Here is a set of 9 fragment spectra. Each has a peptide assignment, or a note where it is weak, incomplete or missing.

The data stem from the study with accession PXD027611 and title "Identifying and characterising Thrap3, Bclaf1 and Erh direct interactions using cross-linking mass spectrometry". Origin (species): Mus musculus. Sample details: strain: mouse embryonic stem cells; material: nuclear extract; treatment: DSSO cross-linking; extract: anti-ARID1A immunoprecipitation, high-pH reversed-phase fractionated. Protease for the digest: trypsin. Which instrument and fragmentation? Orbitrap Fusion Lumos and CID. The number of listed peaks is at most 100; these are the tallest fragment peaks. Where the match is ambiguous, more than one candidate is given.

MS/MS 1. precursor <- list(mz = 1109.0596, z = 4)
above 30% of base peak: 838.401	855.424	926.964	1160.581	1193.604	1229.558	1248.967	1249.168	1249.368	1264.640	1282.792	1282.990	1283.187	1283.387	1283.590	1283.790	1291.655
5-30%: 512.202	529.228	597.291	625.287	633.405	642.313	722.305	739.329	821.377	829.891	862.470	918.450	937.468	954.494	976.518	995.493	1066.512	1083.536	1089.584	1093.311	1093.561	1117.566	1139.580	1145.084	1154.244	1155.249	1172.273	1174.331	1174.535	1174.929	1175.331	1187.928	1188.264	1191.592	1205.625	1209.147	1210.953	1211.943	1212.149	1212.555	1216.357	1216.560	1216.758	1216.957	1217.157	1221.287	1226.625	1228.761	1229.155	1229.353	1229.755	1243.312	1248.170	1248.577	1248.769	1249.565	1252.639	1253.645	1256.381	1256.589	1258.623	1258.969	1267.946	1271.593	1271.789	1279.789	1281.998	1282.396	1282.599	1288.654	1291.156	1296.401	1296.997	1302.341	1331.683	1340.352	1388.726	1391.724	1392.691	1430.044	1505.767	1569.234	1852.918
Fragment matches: 512.20 -> b5-NH3+ | 529.23 -> b5+ | 625.29 -> b6-NH3+ | 633.41 -> y5+ | 642.31 -> b6+ | 739.33 -> b7-NH3+ | 838.40 -> b8-NH3+ | 855.42 -> b8+ | 862.47 -> y7+ | 918.45 -> y16-NH3++ | 926.96 -> y16++ | 937.47 -> b9-NH3+ | 954.49 -> b9+ | 976.52 -> y8+ | 995.49 -> y17++ | 1066.51 -> b10-NH3+ | 1083.54 -> b10+ | 1117.57 -> y30+++ | 1145.08 -> y20++ | 1160.58 -> y31+++ | 1193.60 -> y32+++ | 1226.63 -> y33+++ | 1252.64 -> y22++ | 1264.64 -> y34+++ | 1291.16 -> b24++ | 1291.66 -> b24++ 13C | 1302.34 -> y35+++ | 1331.68 -> y24++ | 1340.35 -> y36+++ | 1391.72 -> y12+ | 1505.77 -> y13+ | 1852.92 -> y16+
Suggested sequence: LGEDNINVVEGNEQFISASKSIVHPSYNSNTLNNDIM[+15.9949]LIK [very likely]
Molecular formula: C191H306N52O67S
Intensity explained: 39%
Backbone bonds with an ion: 17 of 39
Protein's organism: Bos taurus

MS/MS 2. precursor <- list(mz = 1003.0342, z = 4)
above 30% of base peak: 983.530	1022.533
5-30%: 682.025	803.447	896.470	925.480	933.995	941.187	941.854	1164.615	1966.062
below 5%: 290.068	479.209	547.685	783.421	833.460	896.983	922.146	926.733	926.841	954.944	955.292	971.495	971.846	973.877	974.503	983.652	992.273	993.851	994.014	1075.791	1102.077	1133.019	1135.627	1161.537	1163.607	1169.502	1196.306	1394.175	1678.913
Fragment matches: 682.03 -> y18+++ | 803.45 -> b8+ | 925.48 -> y16++ | 1022.53 -> y18++ | 1966.06 -> b20+
Suggested sequence: MGLPPPPIPPPPPLSSSFGVPPPPPGIHYQHLM[+15.9949]PPPPR [toss-up]

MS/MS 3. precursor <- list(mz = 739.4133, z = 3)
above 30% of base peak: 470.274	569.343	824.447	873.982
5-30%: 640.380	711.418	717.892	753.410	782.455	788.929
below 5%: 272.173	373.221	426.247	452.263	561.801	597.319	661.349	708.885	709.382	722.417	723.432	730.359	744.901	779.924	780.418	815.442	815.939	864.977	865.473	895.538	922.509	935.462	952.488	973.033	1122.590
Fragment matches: 272.17 -> y2+ | 373.22 -> y3+ | 452.26 -> y4-H2O+ | 470.27 -> y4+ | 569.34 -> y5+ | 640.38 -> y6+ | 711.42 -> y7+ | 782.46 -> y8+ | 895.54 -> y9+ | 935.46 -> b10-NH3+ | 952.49 -> b10+ | 1122.59 -> b12+
Suggested sequence: QPGSAQAQALGLAQLAAAVPTPR [very likely]
Molecular formula: C96H162N30O30
Intensity explained: 39%
Backbone bonds with an ion: 10 of 22
Protein's organism: Mus musculus

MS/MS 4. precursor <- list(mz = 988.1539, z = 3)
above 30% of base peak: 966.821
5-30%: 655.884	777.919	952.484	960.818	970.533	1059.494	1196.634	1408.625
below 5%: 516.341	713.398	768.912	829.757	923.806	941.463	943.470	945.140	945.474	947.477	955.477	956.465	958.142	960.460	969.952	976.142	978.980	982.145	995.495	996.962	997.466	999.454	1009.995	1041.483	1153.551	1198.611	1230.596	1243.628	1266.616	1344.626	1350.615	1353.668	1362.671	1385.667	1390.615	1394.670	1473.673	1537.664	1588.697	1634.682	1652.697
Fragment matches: 655.88 -> y12++ | 713.40 -> y13++ | 768.91 -> y14-H2O++ | 777.92 -> y14++ | 943.47 -> y17-H2O++ | 945.14 -> y25+++ | 945.47 -> y25+++ 13C | 952.48 -> y17++ | 966.82 -> precursor-CH4SO+++ | 970.53 -> y9+ | 982.15 -> precursor-H2O+++ | 995.50 -> b9-CH4SO+ | 996.96 -> b17++ | 997.47 -> b17++ 13C | 1010.00 -> y18++ | 1041.48 -> b9-H2O+ | 1059.49 -> b9+ | 1230.60 -> b22++ | 1344.63 -> b12-CH4SO+ | 1385.67 -> b25-H2O++ | 1390.62 -> b12-H2O+ | 1394.67 -> b25++ | 1408.63 -> b12+ | 1473.67 -> b13-CH4SO+ | 1537.66 -> b13+ | 1588.70 -> b14-CH4SO+ | 1634.68 -> b14-H2O+ | 1652.70 -> b14+
Suggested sequence: EAQVNVRM[+15.9949]DSFDEDLARPSGLLAQER [very likely]
Molecular formula: C123H200N38O45S
Intensity explained: 81%
Backbone bonds with an ion: 9 of 25
Protein's organism: Mus musculus

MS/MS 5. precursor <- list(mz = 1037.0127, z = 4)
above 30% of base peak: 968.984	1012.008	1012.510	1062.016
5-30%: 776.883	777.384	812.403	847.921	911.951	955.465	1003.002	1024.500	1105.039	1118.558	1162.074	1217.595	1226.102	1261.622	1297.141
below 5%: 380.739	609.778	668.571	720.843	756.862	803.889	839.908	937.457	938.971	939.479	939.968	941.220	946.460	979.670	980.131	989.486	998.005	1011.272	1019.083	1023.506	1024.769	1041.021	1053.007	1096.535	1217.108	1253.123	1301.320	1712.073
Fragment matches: 776.88 -> b15++ | 777.38 -> b15++ 13C | 803.89 -> b16-NH3++ | 812.40 -> b16++ | 847.92 -> b17++ | 911.95 -> b18++ | 946.46 -> b19-H2O++ | 955.47 -> b19++ | 968.98 -> y18++ | 1003.00 -> b20-H2O++ | 1012.01 -> b20++ | 1012.51 -> b20++ 13C | 1024.50 -> y19-H2O++ | 1053.01 -> y20-H2O++ | 1062.02 -> y20++ | 1096.54 -> b22-NH3++ | 1105.04 -> b22++ | 1118.56 -> y21++ | 1162.07 -> y22++ | 1217.11 -> y23-H2O++ | 1217.60 -> y23-NH3++ | 1226.10 -> y23++ | 1261.62 -> y24++ | 1297.14 -> y25++
Suggested sequence: FNQAIAHPGEM[+15.9949]VGALAAQSLGEPATQMTLNTFHYAGVSAK [toss-up]

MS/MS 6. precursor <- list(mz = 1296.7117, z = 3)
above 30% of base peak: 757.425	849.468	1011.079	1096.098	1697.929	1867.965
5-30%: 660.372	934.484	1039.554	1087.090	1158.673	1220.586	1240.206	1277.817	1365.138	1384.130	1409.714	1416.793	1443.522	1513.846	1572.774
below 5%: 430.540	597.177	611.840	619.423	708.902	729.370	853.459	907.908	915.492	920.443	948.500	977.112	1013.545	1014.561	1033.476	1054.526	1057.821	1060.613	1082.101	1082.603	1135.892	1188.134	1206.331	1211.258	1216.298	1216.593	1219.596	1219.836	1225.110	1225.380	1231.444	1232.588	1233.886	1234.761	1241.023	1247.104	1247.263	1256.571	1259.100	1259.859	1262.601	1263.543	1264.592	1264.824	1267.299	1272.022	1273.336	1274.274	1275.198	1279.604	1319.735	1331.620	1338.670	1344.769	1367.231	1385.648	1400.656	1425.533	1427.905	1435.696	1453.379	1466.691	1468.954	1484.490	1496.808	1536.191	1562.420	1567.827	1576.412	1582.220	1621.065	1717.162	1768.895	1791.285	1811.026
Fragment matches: 611.84 -> y12++ | 619.42 -> PVVPLI internal | 660.37 -> y13++ | 708.90 -> y14++ | 757.43 -> y7+ | 849.47 -> y17++ | 915.49 -> y9+ | 920.44 -> b8+ | 934.48 -> b17++ | 1011.08 -> y20++ | 1039.55 -> b19++ | 1060.61 -> y21++ | 1087.09 -> b20-H2O++ | 1096.10 -> b20++ | 1158.67 -> y23++ | 1188.13 -> b22++ | 1240.21 -> y24++ | 1319.74 -> y13+ | 1338.67 -> b12+ | 1409.71 -> b13+ | 1416.79 -> y14+ | 1496.81 -> y15-NH3+ | 1513.85 -> y15+ | 1572.77 -> b14+ | 1697.93 -> y17+ | 1768.90 -> b16+ | 1811.03 -> y18+ | 1867.97 -> b17+
Suggested sequence: LTHVEPQDFSLAAYPVVPLIPSPPPPPLGTSPSLTPR [very likely]
Molecular formula: C182H283N43O51
Intensity explained: 64%
Backbone bonds with an ion: 14 of 36
Protein's organism: Mus musculus

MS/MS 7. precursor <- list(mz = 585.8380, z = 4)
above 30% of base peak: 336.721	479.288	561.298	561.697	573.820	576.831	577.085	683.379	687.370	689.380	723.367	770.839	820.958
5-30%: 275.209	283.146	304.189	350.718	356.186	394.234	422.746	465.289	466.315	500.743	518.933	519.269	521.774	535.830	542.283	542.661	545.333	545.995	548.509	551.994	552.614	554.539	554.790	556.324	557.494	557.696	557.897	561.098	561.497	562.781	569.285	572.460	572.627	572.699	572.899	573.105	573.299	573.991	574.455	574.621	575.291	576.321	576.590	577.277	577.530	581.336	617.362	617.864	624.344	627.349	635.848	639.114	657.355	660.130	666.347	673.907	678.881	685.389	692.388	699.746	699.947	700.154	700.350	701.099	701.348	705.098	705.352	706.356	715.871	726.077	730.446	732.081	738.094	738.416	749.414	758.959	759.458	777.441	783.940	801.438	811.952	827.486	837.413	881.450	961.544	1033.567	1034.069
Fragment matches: 275.21 -> y2+ | 350.72 -> b6++ | 394.23 -> b7++ | 422.75 -> b8++ | 466.32 -> b4+ | 479.29 -> b9++ | 535.83 -> b10++ | 551.99 -> b15+++ | 581.34 -> precursor-H2O++++ | 617.36 -> b11++ | 617.86 -> b11++ 13C | 635.85 -> y11++ | 673.91 -> b12++ | 683.38 -> y12-H2O++ | 687.37 -> y6+ | 689.38 -> b19+++ | 692.39 -> y12++ | 730.45 -> b13++ | 732.08 -> b20+++ | 758.96 -> b14++ | 759.46 -> b14++ 13C | 777.44 -> y14++ | 811.95 -> y15-H2O++ | 820.96 -> y15++ | 827.49 -> b15++ | 881.45 -> y8+ | 1033.57 -> b19++ | 1034.07 -> b19++ 13C
Suggested sequence: IRPVPHSGLIYIIGHPEGEKK [near certain]
Molecular formula: C108H174N30O28
Intensity explained: 31%
Backbone bonds with an ion: 13 of 20
Protein's organism: Mus musculus

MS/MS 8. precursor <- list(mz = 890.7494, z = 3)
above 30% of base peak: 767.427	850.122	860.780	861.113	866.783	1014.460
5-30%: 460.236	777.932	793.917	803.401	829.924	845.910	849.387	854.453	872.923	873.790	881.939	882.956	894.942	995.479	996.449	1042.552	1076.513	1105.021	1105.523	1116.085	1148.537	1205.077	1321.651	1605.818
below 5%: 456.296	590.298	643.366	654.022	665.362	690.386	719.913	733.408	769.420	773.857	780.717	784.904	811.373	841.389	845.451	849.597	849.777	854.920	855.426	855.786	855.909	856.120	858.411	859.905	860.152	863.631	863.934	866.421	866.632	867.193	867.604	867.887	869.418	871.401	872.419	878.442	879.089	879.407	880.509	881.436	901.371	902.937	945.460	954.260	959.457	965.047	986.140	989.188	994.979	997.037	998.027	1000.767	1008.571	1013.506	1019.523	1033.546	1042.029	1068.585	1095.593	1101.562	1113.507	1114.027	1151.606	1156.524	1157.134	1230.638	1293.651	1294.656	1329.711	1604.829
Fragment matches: 845.45 -> y6-H2O+ | 869.42 -> precursor-CH4SO+++ | 894.94 -> y14++ | 959.46 -> y15++ | 994.98 -> y16++ | 995.48 -> y16++ 13C | 1076.51 -> y17++ | 1105.02 -> y18++ | 1105.52 -> y18++ 13C | 1148.54 -> y19++ | 1205.08 -> y20++
Suggested sequence: NM[+15.9949]LSGYAEPAHINDFMFEQQRR [very likely]
Molecular formula: C115H172N34O36S2
Intensity explained: 9%
Backbone bonds with an ion: 7 of 21
Protein's organism: Mus musculus

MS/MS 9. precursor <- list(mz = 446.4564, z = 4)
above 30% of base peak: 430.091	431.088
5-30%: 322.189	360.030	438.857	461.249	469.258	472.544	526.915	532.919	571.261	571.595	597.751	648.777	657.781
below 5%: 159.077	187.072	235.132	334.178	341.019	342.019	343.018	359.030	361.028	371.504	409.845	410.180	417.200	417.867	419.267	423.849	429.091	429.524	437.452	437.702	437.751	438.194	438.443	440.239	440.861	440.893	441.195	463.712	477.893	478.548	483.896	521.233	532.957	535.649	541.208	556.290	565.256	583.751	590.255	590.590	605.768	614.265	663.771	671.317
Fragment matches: 159.08 -> a2+ | 187.07 -> b2+ | 235.13 -> y3++ | 322.19 -> y2+ | 371.50 -> b9+++ | 409.85 -> b10+++ | 410.18 -> b10+++ 13C | 438.86 -> b11+++ | 463.71 -> b8++ | 469.26 -> y3+ | 483.90 -> y11+++ | 532.92 -> y12+++ | 556.29 -> y4+ | 571.26 -> y13+++ | 571.60 -> y13+++ 13C | 614.27 -> b10++ | 648.78 -> b11-H2O++ | 657.78 -> b11++ | 671.32 -> y5+
Suggested sequence: ADFPSRHDWDSFFR [near certain]
Molecular formula: C82H107N23O23
Intensity explained: 34%
Backbone bonds with an ion: 8 of 13
Protein's organism: Mus musculus